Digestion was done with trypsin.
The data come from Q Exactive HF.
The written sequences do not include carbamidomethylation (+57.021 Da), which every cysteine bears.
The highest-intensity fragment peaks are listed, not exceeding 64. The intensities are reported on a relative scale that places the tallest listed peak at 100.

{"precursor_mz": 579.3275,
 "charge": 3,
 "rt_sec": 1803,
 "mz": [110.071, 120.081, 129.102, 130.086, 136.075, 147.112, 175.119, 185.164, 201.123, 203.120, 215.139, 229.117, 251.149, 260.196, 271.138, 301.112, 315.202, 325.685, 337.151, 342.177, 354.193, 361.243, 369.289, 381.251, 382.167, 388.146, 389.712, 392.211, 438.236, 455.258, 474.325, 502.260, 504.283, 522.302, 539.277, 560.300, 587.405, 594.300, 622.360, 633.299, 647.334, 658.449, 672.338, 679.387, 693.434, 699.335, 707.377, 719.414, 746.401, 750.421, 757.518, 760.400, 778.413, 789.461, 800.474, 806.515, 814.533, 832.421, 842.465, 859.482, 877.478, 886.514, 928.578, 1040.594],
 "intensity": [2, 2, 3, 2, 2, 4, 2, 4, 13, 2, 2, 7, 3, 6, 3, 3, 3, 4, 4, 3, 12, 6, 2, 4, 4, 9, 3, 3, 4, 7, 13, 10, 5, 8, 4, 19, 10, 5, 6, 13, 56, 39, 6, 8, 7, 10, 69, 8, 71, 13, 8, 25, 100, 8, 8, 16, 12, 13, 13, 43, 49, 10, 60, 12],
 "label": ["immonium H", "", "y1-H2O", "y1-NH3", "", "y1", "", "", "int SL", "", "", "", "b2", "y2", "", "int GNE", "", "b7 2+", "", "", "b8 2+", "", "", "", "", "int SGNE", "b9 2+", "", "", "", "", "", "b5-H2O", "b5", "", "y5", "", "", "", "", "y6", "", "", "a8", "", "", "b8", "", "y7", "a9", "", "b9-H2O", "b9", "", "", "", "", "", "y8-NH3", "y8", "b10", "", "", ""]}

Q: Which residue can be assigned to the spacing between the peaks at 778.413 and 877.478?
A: The peaks are 99.065 apart, matching valine (V) with residue mass 99.068.

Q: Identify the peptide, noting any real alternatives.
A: HLASLGAGAVLVSGNELK (99%)
Probably co-isolated: VENGVAIITLK/2 at m/z 578.85, with b2 229.12, y3 361.24, y4 474.33, y5 587.41, y6 658.45, y7 757.52, y8 814.53, y9 928.58